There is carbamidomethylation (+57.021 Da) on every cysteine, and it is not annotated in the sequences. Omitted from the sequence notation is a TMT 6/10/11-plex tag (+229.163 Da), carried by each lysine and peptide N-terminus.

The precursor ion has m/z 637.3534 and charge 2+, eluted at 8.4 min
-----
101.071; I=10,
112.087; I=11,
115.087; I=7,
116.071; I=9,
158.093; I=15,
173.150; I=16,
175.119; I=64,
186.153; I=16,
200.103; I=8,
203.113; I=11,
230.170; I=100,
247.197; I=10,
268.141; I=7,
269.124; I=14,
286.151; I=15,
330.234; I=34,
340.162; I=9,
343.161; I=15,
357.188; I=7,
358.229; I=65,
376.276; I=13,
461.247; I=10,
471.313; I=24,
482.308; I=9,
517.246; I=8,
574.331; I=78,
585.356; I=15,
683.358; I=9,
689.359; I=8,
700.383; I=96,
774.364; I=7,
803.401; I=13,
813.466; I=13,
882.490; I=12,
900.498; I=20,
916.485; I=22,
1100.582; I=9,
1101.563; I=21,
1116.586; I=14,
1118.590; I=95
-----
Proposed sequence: QINDLSAQR
Reliability: toss-up, 50%
Close rivals: QLNDLSAQR [toss-up, 50%]
Fragment assignments for the first candidate: 230.170 = tag ion, 700.383 = b4, 574.331 = y5, 358.229 = b1, 175.119 = y1, 330.234 = a1, 471.313 = b2, 916.485 = y8, 900.498 = b6, 286.151 = y2-NH3, 585.356 = b3, 343.161 = int IND, 158.093 = y1-NH3, 813.466 = b5, 803.401 = y7, 882.490 = b6-H2O, 112.087 = R-NH3 immonium, 101.071 = Q immonium, 461.247 = y4, 683.358 = b4-NH3, 689.359 = y6, 200.103 = int AQ, 357.188 = y3-NH3

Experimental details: The sample originates from Danio rerio. The protease used was trypsin. Measurements were performed with Q Exactive as the instrument.